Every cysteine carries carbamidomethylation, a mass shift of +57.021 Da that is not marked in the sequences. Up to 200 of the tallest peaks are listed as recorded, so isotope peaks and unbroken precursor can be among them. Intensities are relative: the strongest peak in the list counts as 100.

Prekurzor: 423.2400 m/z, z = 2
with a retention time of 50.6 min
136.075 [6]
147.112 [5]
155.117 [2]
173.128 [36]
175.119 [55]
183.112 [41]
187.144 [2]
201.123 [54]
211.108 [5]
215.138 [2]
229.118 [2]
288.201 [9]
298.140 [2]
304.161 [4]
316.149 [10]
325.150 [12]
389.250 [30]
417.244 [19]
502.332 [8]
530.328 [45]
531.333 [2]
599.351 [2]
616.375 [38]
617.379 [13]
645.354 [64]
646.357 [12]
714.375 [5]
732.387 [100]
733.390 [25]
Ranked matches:
#1 LSDLEIR (prob. 0.45)
#2 LSDLELR (prob. 0.45)
I/L variants: identical fragment masses.
Measured neutral mass: 844.465 Da
Fragment ions for the first candidate: [(732.387, "y6"), (645.354, "y5"), (175.119, "y1"), (201.123, "b2"), (530.328, "y4"), (183.112, "b2-H2O"), (173.128, "a2"), (733.390, "y6+i"), (417.244, "y3"), (646.357, "y5+i"), (316.149, "b3"), (288.201, "y2"), (714.375, "y6-H2O"), (531.333, "y4+i"), (229.118, "internal DL"), (298.140, "b3-H2O")]

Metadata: The enzyme used for digestion was trypsin. Recorded on Q Exactive.